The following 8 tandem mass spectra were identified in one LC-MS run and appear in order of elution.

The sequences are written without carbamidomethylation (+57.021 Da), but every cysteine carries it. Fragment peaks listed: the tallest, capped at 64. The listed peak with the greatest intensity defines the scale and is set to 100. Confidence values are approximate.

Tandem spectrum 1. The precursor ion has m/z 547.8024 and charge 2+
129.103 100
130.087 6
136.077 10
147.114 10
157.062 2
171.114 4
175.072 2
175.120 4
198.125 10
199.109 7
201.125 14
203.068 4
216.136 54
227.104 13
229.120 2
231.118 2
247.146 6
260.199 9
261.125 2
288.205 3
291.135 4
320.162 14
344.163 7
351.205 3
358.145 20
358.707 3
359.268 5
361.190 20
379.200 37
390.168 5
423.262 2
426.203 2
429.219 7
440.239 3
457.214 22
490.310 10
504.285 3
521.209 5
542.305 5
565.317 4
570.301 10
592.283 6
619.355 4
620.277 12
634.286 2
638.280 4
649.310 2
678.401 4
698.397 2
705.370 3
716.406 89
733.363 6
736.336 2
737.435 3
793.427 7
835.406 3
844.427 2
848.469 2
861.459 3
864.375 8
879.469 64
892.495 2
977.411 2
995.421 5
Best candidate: SKYPEMVLK [high, 99%]
Molecular formula: C50H83N11O14S
Intensity explained: 77%
Order not fixed by the main ion series: none
Ions assigned:
147.11: y1
260.20: y2
359.27: y3
490.31: y4
619.36: y5
716.41: y6
358.71: y6 2+
879.47: y7
440.24: y7 2+
504.29: y8 2+
216.14: b2
379.20: b3
736.34: b6
835.41: b7
129.10: y1-H2O
130.09: y1-NH3
698.40: y6-H2O
861.46: y7-H2O
198.13: b2-H2O
199.11: b2-NH3
361.19: b3-H2O
351.21: a3
227.10: int. PE
231.12: int. MV
261.13: int. YP
358.15: int. PEM
390.17: int. YPE
457.21: int. PEMV
521.21: int. YPEM
570.30: int. PEMVL
136.08: imm(Y)

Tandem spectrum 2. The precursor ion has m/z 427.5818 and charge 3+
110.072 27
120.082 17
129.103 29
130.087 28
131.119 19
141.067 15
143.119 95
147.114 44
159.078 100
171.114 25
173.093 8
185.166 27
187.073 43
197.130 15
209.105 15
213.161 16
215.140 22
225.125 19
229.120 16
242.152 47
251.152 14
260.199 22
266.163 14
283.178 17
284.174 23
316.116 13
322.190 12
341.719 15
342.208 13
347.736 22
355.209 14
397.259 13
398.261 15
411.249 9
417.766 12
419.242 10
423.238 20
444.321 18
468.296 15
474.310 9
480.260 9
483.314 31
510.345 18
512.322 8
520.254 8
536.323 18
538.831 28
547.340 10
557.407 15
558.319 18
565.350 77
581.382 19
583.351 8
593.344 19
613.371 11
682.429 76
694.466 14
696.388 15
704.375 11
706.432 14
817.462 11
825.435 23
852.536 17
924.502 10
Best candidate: DAELGTHIALLK [high, 99%]
Molecular formula: C57H97N15O18
Intensity explained: 37%
Order not fixed by the main ion series: A9-L10
Ions assigned:
147.11: y1
260.20: y2
444.32: y4
557.41: y5
694.47: y6
347.74: y6 2+
398.26: y7 2+
852.54: y8
483.31: y9 2+
583.35: y11 2+
187.07: b2
316.12: b3
129.10: y1-H2O
130.09: y1-NH3
417.77: y8-H2O 2+
474.31: y9-H2O 2+
538.83: y10-H2O 2+
159.08: a2
322.19: int. HIA
423.24: int. THIA
110.07: imm(H)

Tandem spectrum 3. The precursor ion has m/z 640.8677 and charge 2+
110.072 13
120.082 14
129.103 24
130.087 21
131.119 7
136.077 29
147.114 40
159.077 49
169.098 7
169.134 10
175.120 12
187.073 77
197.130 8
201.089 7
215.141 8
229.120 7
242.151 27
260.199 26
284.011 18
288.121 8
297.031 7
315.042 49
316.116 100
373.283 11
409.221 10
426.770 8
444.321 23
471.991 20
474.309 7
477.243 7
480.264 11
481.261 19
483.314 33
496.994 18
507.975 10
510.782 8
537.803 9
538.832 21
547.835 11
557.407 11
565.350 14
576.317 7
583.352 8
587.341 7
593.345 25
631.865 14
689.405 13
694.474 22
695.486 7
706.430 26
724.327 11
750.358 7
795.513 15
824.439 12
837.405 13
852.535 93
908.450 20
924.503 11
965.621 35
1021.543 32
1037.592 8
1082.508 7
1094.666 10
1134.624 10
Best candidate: DAELGTHIALLK [high, 99%]
Molecular formula: C57H97N15O18
Intensity explained: 61%
Order not fixed by the main ion series: T6-H7
Ions assigned:
147.11: y1
260.20: y2
373.28: y3
444.32: y4
557.41: y5
795.51: y7
852.54: y8
426.77: y8 2+
965.62: y9
483.31: y9 2+
1094.67: y10
547.84: y10 2+
583.35: y11 2+
187.07: b2
316.12: b3
724.33: b7
908.45: b9
1021.54: b10
1134.62: b11
129.10: y1-H2O
130.09: y1-NH3
474.31: y9-H2O 2+
538.83: y10-H2O 2+
159.08: a2
288.12: a3
631.87: prec-H2O 2+
201.09: int. AE
409.22: int. LGTH
110.07: imm(H)

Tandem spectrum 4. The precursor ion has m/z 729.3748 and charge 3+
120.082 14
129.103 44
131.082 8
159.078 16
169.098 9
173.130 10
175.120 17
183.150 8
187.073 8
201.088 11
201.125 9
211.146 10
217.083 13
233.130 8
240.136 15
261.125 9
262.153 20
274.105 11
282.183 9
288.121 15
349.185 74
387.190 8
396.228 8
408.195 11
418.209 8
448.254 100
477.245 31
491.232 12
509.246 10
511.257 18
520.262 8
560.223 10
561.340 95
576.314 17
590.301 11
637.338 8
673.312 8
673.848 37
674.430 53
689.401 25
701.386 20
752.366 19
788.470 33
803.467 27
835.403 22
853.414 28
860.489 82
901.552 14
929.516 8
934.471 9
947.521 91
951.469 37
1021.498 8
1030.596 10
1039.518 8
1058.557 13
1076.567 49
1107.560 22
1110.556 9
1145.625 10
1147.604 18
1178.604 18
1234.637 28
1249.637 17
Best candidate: SEKPYFTVSAESGELLVSSR [high, 99%]
Molecular formula: C96H152N24O34
Intensity explained: 69%
Order not fixed by the main ion series: S1-E2, K3-F6
Ions assigned:
175.12: y1
262.15: y2
349.19: y3
448.25: y4
561.34: y5
674.43: y6
803.47: y7
860.49: y8
947.52: y9
1076.57: y10
1147.60: y11
1234.64: y12
217.08: b2
752.37: b6
853.41: b7
1039.52: b9
520.26: b9 2+
1110.56: b10
929.52: y9-H2O
1058.56: y10-H2O
835.40: b7-H2O
418.21: b7-H2O 2+
934.47: b8-H2O
1021.50: b9-H2O
511.26: b9-H2O 2+
131.08: int. SA-CO
159.08: int. SA
173.13: int. TV-CO
187.07: int. GE
201.09: int. AE
201.13: int. TV
233.13: int. PY-CO
261.13: int. PY
274.11: int. ESG
288.12: int. SAE
387.19: int. VSAE
408.20: int. PYF
509.25: int. PYFT
120.08: imm(F)

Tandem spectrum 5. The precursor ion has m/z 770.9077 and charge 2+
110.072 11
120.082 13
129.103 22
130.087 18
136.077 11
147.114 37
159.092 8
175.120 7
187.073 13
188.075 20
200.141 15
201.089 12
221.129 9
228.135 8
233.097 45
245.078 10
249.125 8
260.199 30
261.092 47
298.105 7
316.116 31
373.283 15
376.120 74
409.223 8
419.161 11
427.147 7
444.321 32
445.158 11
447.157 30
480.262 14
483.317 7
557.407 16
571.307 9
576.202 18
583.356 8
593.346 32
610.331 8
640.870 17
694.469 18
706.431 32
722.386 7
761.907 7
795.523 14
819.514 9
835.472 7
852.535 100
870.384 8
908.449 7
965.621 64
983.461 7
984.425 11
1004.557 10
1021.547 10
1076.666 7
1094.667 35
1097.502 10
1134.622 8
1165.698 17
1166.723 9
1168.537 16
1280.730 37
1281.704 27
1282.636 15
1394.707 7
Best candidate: MEDAELGTHIALLK [high, 99%]
Molecular formula: C67H113N17O22S
Intensity explained: 71%
Order not fixed by the main ion series: M1-E2, G7-T8
Ions assigned:
147.11: y1
260.20: y2
373.28: y3
444.32: y4
557.41: y5
694.47: y6
852.54: y8
965.62: y9
483.32: y9 2+
1094.67: y10
1165.70: y11
583.36: y11 2+
1280.73: y12
640.87: y12 2+
261.09: b2
376.12: b3
447.16: b4
576.20: b5
984.43: b9
1097.50: b10
1168.54: b11
1394.71: b13
129.10: y1-H2O
130.09: y1-NH3
233.10: a2
419.16: a4
761.91: prec-H2O 2+
187.07: int. DA
201.09: int. AE
245.08: int. ED
298.11: int. EDA-H2O
316.12: int. EDA
409.22: int. LGTH
445.16: int. EDAE
110.07: imm(H)

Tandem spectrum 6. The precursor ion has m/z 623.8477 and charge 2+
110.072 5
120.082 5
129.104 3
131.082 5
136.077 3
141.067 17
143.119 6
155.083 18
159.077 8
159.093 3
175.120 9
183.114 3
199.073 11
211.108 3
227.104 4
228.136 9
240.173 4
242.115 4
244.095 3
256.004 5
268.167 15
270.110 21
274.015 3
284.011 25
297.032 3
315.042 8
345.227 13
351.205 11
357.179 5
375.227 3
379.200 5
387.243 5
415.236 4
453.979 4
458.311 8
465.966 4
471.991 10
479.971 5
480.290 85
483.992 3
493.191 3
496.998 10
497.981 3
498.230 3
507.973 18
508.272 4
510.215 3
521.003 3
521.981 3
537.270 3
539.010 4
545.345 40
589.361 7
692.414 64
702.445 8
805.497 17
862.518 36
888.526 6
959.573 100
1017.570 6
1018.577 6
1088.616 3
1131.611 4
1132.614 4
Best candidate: ASEPGLFSLGLR [high, 99%]
Molecular formula: C56H91N15O17
Intensity explained: 65%
Order not fixed by the main ion series: A1-S2, G10-L11
Ions assigned:
175.12: y1
345.23: y3
458.31: y4
545.35: y5
692.41: y6
805.50: y7
862.52: y8
959.57: y9
480.29: y9 2+
1088.62: y10
159.08: b2
141.07: b2-H2O
270.11: b3-H2O
537.27: b6-H2O
131.08: a2
155.08: int. PG
227.10: int. EP
268.17: int. PGL
415.24: int. PGLF
120.08: imm(F)

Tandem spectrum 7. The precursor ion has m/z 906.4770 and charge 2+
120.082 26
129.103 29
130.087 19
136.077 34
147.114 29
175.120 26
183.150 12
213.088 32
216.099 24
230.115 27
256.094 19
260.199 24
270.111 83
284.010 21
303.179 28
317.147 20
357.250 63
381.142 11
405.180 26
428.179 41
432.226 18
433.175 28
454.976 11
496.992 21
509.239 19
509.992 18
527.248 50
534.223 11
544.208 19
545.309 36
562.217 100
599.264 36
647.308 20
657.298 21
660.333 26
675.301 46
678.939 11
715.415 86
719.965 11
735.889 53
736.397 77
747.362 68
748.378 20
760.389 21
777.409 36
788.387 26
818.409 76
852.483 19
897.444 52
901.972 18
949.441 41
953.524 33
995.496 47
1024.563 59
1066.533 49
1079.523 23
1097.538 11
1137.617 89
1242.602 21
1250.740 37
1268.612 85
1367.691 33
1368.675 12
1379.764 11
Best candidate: PGDYEILATHPTWALK [high, 99%]
Molecular formula: C85H126N20O24
Intensity explained: 37%
Order not fixed by the main ion series: P1-D3, P11-A14
Ions assigned:
147.11: y1
260.20: y2
715.42: y6
852.48: y7
953.52: y8
1024.56: y9
1250.74: y11
1379.76: y12
270.11: b3
433.18: b4
562.22: b5
675.30: b6
788.39: b7
1097.54: b10
129.10: y1-H2O
130.09: y1-NH3
544.21: b5-H2O
657.30: b6-H2O
1079.52: b10-H2O
405.18: a4
534.22: a5
647.31: a6
760.39: a7
136.08: imm(Y)

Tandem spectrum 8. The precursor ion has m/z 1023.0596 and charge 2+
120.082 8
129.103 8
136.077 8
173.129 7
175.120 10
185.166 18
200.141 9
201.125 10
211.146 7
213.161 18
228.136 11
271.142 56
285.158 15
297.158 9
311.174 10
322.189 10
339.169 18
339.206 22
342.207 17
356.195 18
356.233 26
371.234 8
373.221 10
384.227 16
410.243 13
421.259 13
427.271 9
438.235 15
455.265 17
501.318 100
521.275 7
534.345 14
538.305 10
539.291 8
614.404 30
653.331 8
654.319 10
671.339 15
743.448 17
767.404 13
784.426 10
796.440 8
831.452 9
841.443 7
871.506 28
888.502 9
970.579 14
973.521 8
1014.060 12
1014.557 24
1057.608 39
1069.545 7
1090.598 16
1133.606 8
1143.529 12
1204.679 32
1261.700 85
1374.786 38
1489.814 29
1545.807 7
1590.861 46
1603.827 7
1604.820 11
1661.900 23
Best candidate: VGNLATDLGFSVQELPTRK [high, 99%]
Molecular formula: C90H149N25O29
Intensity explained: 73%
Order not fixed by the main ion series: G2-N3, P16-K19
Ions assigned:
501.32: y4
614.40: y5
743.45: y6
871.51: y7
970.58: y8
1057.61: y9
1204.68: y10
1261.70: y11
1374.79: y12
1489.81: y13
1590.86: y14
1661.90: y15
831.45: y15 2+
973.52: y18 2+
271.14: b3
384.23: b4
455.27: b5
671.34: b7
784.43: b8
841.44: b9
438.24: b5-NH3
538.31: b6-H2O
539.29: b6-NH3
653.33: b7-H2O
654.32: b7-NH3
767.40: b8-NH3
129.10: a2
356.23: a4
427.27: a5
1014.06: prec-H2O 2+
1014.56: prec-NH3 2+
200.14: int. NL-CO
211.15: int. LP
228.14: int. NL
285.16: int. GNL
356.20: int. GNLA
120.08: imm(F)

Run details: organism=Homo sapiens. Fragmentation was carried out by HCD.